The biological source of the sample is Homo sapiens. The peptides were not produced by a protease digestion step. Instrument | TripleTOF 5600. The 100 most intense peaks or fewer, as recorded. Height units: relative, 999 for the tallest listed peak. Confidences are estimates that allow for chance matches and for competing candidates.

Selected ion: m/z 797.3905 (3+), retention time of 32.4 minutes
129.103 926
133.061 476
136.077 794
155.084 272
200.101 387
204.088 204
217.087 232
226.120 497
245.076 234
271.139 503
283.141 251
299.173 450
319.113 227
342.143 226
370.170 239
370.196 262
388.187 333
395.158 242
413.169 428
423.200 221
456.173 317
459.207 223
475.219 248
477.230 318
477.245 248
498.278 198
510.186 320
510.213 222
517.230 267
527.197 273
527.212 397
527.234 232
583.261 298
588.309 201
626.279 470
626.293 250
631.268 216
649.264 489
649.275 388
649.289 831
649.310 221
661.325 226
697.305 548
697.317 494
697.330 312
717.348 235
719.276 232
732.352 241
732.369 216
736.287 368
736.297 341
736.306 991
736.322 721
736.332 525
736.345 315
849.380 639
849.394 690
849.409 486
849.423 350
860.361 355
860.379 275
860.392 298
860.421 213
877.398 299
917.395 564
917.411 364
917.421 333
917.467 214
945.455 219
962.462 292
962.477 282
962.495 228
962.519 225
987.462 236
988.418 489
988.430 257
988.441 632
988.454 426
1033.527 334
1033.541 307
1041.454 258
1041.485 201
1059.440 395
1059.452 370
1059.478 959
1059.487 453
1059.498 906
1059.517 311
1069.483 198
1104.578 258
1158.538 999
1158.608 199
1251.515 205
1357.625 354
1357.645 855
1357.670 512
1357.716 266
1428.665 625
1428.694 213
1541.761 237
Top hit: NPDEAVAYGAAVQAAILSGDKSEN
Certainty: 0.99
Monoisotopic mass: 2389.1397 Da
Bonds covered: 16 of 23
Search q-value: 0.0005
Annotated peaks: 133.06 y1+, 136.08 Imm-Y, 200.10 internal-GAA, 245.08 y2-NH3+, 271.14 internal-QAA, 299.17 internal-AVQ, 413.17 internal-PDEA, 456.17 b4+, 477.23 y4+, 510.19 b5-NH3+, 527.21 b5+, 626.28 b6+, 631.27 y6-H2O+, 649.28 y6+, 697.32 b7+, 719.28 y7-NH3+, 736.31 y7+, 849.39 y8+, 860.38 b8+, 917.40 b9+, 945.46 y9-NH3+, 962.48 y9+, 988.44 b10+, 1033.53 y10+, 1041.45 b11-H2O+, 1059.48 b11+, 1158.54 b12+, 1357.65 b14+, 1428.67 b15+, 1541.76 b16+